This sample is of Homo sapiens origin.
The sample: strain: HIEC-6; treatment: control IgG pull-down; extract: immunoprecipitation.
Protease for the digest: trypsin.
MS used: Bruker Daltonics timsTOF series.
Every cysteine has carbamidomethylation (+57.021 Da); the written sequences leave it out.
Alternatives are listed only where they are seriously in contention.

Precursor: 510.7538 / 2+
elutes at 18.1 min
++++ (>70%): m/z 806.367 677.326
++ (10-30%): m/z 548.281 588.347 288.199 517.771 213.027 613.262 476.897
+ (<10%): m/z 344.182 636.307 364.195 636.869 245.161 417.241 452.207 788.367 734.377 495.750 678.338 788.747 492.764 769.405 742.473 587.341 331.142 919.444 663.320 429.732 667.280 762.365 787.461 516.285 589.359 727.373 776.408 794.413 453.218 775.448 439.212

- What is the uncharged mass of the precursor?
  M = (m/z − 1.00728) × 2 = 1019.493 Da.

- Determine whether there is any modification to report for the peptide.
  No, none.

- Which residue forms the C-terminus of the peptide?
  R, that is, arginine.

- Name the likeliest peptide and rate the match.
  TLEEMELR
Probability: 0.99
Competing matches: none

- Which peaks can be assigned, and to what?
  y2 288.199
b3 344.182
y3 417.241
y4 548.281
y5 677.326
y6-H2O 788.367
y6 806.367
y7 919.444

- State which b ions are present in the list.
  b3.

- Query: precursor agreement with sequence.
  By calculation the m/z is 510.7551, which means an error of -2.6 ppm.

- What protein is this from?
  ERC protein 2 (ERC2, O15083), residues 283 to 290 (shared; other genes: 1).

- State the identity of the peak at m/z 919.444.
  m/z 919.444 is y7: the last 7 residues (LEEMELR), charge 1+.